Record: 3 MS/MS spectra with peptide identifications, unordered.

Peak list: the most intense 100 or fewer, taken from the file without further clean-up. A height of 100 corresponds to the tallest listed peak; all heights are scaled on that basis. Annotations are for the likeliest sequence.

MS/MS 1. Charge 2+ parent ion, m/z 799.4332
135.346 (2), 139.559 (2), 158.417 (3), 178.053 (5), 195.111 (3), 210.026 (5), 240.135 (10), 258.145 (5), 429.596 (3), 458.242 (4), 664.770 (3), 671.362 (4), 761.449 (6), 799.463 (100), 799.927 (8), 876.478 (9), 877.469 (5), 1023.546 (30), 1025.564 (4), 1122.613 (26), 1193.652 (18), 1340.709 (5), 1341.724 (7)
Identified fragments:
mz,ion
1023.546,y(9)
1122.613,y(10)
1193.652,y(11)
240.135,b(3)-18
876.478,y(8)
1341.724,y(12) M+1
761.449,y(7)
258.145,b(3)
1340.709,y(12)
458.242,b(5)-18
Proposed peptide: GSIFAVFDSIQSAKK - 90%
Modified residues: none
Error: +0.4 ppm
Explained intensity: 45%
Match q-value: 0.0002

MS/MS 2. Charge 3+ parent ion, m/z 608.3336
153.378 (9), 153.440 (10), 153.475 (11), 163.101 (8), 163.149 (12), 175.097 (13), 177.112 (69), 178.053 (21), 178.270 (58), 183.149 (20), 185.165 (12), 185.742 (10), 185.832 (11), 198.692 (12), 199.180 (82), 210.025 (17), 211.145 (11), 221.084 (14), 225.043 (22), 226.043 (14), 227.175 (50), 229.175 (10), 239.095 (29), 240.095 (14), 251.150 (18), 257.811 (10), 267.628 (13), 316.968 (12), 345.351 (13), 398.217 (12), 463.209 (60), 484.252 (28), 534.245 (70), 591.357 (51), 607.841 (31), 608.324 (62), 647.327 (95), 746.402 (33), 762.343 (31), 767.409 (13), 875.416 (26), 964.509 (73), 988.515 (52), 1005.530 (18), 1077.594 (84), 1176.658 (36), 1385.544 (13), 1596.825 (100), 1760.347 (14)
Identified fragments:
mz,ion
1596.825,y(15)
647.327,y(6)
1077.594,b(10)
199.180,a(2)
964.509,b(9)
534.245,y(5)
463.209,y(4)
227.175,b(2)
1176.658,b(11)
746.402,y(7)
267.628,y(5)(2+)
Proposed peptide: LIEALSHEAIVLAAC(cam)GR - 90%
Modified residues: carbamidomethylation on C15
Error: +1.0 ppm
Explained intensity: 46%
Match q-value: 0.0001

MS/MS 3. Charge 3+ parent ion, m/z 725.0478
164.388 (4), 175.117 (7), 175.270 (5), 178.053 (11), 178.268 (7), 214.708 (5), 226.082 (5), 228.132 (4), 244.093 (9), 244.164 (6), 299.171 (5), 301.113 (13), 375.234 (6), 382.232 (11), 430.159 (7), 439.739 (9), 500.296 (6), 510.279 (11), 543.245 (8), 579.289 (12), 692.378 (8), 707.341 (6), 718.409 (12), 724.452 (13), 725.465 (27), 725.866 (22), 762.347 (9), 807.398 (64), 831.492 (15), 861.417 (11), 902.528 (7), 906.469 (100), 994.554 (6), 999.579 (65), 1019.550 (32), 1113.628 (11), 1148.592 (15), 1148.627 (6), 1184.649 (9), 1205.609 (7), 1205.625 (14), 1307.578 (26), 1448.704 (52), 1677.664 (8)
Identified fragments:
mz,ion
999.579,y(9)
831.492,y(7)
718.409,y(6)
861.417,b(8)
1113.628,y(10)
1184.649,y(11)
762.347,b(7)
175.117,y(1)
902.528,y(8)
375.234,y(3)
500.296,y(9)(2+)
299.171,internal-AVQ
Proposed peptide: C(cam)KDISSAVQANPALTELSLR - 99%
Modified residues: carbamidomethylation on C1
Error: +0.3 ppm
Explained intensity: 23%
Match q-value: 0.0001

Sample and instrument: The biological source of the sample is Mus musculus. Digest: trypsin. For these measurements the instrument was Orbitrap Fusion Lumos. Peaks come from MaxQuant's processed lists, in which most multiply charged fragments are given as 1+.